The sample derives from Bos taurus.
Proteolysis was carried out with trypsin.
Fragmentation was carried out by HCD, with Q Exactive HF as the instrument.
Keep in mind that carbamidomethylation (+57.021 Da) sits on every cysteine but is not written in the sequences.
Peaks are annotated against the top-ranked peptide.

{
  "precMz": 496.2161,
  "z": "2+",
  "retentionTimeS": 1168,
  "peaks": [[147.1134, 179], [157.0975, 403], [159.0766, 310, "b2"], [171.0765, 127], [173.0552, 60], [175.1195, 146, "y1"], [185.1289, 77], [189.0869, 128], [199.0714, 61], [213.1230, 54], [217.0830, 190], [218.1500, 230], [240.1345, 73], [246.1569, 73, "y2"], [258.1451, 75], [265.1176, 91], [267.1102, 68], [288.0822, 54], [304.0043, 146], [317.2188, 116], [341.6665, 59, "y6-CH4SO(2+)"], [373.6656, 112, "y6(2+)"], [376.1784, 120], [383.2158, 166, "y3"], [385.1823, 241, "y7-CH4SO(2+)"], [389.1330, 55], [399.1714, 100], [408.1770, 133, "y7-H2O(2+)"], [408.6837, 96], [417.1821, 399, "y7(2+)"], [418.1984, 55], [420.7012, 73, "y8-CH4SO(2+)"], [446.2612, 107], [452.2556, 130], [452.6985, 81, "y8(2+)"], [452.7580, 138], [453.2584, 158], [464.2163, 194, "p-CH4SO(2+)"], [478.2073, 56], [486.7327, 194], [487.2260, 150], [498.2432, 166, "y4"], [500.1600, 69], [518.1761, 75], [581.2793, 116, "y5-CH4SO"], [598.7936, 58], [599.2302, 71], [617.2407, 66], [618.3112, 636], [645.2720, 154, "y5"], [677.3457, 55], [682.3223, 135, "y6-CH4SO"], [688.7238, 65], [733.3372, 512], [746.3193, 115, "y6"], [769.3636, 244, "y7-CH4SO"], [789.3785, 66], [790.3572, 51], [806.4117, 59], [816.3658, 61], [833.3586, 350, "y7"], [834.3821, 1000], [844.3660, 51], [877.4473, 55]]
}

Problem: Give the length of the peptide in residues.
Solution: Length: 9 residues.

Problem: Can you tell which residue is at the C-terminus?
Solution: Arginine (R).

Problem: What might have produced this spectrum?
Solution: SASTM[Oxidation]DHAR (firm, 99%)

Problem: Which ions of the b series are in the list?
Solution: b2.